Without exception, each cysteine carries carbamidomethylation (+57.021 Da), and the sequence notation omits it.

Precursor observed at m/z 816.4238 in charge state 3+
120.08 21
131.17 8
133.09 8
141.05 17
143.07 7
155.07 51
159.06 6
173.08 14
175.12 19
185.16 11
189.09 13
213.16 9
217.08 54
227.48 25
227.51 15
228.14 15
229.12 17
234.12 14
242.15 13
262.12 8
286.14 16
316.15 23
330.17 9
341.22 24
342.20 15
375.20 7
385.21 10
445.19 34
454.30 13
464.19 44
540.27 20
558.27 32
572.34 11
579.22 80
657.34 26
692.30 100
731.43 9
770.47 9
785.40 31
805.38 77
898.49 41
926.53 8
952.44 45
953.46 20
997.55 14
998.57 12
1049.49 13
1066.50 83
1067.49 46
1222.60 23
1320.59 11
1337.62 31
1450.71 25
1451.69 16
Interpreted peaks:
175.12 → y1
464.19 → y3
579.22 → y4
692.30 → y5
805.38 → y6
952.44 → y7
1066.50 → y8
1222.60 → y10
1337.62 → y11
1450.71 → y12
217.08 → b2
316.15 → b3
445.19 → b4
558.27 → b5
657.34 → b6
785.40 → b7
898.49 → b8
997.55 → b9
1049.49 → y8-NH3
1320.59 → y11-NH3
540.27 → b5-H2O
189.09 → a2
185.16 → int(LV-CO)
213.16 → int(LV)
229.12 → int(EV)
234.12 → int(NF-CO)
242.15 → int(QL)
262.12 → int(NF)
286.14 → int(IDG)
341.22 → int(LVQ)
342.20 → int(VEL)
375.20 → int(NFL)
385.21 → int(VIDG)
454.30 → int(LVQL)
120.08 → imm(F)
Best match: SEVELVQLVIDGVNFLIDCER (99%)
Precursor mass error: +3.3 ppm; Explained intensity: 77%; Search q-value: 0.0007; Precursor neutral mass: 2446.250 Da

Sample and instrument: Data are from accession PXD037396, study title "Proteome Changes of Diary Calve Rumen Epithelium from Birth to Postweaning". The sample material stems from Bos taurus. Digest: trypsin. Note that the data were acquired on Q Exactive HF with HCD fragmentation.